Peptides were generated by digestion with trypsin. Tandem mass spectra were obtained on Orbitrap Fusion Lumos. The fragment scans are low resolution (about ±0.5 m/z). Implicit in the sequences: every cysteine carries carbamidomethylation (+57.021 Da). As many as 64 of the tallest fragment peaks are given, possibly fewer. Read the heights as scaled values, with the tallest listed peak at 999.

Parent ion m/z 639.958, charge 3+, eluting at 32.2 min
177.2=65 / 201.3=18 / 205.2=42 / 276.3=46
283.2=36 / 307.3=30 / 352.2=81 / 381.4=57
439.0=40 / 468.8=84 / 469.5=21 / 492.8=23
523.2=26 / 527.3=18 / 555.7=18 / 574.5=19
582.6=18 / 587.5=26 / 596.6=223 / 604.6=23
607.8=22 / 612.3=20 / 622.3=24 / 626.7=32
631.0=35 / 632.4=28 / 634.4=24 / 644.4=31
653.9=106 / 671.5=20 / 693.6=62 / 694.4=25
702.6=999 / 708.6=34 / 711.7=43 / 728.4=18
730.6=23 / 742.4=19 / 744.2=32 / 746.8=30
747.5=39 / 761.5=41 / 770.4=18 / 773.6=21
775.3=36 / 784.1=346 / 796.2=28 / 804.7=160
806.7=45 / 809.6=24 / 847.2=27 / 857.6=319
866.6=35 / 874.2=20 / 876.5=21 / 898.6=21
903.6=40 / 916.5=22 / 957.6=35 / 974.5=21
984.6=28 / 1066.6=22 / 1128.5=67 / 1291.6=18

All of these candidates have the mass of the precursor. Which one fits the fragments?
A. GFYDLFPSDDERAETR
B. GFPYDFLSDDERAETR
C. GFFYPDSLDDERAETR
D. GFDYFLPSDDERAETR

C fits best. b and y ions matched in the spectrum: 9 for A, 9 for B, 14 for C and 9 for D.

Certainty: 99%
Annotation:
m/z 702.6: y12++
m/z 784.1: y13++
m/z 857.6: y14++
m/z 596.6: y10++
m/z 653.9: y11++
m/z 468.8: y12+++
m/z 352.2: b3+
m/z 177.2: a2+
m/z 381.4: y6++
m/z 276.3: y2+
m/z 205.2: b2+
m/z 761.5: y6+
m/z 632.4: y5+
m/z 876.5: y7+
m/z 612.3: b5+